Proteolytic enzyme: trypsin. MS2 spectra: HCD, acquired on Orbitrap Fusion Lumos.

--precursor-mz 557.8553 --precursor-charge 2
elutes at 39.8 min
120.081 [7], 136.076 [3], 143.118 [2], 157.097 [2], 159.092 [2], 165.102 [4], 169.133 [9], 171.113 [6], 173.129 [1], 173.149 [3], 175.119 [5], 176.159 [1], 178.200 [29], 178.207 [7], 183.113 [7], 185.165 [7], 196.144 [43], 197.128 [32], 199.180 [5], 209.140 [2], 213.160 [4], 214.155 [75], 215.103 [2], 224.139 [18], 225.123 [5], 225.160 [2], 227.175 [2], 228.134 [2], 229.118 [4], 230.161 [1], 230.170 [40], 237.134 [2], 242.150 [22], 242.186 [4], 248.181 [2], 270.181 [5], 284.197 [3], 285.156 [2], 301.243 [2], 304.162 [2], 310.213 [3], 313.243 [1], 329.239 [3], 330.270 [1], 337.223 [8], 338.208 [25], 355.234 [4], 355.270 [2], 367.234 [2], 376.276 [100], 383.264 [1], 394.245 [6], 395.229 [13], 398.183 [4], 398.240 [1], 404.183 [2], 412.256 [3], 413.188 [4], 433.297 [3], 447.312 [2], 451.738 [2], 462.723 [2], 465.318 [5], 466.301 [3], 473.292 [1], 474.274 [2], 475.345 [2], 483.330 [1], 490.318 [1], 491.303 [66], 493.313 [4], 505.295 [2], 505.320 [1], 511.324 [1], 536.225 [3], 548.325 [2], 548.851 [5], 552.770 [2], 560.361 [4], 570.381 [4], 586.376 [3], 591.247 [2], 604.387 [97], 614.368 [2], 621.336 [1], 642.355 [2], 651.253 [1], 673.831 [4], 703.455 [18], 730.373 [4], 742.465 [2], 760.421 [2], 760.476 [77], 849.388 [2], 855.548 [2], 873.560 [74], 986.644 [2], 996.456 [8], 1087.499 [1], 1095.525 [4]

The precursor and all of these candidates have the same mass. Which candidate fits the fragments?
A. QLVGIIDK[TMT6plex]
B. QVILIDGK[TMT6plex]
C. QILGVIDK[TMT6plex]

Answer: C
Looking at matched b and y ions, we get 8 for A, 5 for B and 11 for C.

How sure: almost certain, 99%
Assigned peaks: int. LG-CO (143.118) | int. GV (157.097) | int. LG (171.113) | int. VI-CO (185.165) | int. IL-CO (199.180) | int. VI (213.160) | a2 (214.155) | b2-H2O (224.139) | b2-NH3 (225.123) | int. IL (227.175) | int. ID (229.118) | intact tag (230.170) | b2 (242.150) | int. LGV (270.181) | int. ILG (284.197) | b3-H2O (337.223) | b3-NH3 (338.208) | b3 (355.234) | y1 (376.276) | int. ILGV (383.264) | b4-H2O (394.245) | b4-NH3 (395.229) | b4 (412.256) | y2-H2O (473.292) | y2-NH3 (474.274) | a5 (483.330) | y2 (491.303) | b5-H2O (493.313) | b5 (511.324) | precursor-H2O++ (548.851) | y3-H2O (586.376) | y3 (604.387) | y4 (703.455) | y5-H2O (742.465) | y5 (760.476) | y6-H2O (855.548) | y6 (873.560) | y7 (986.644)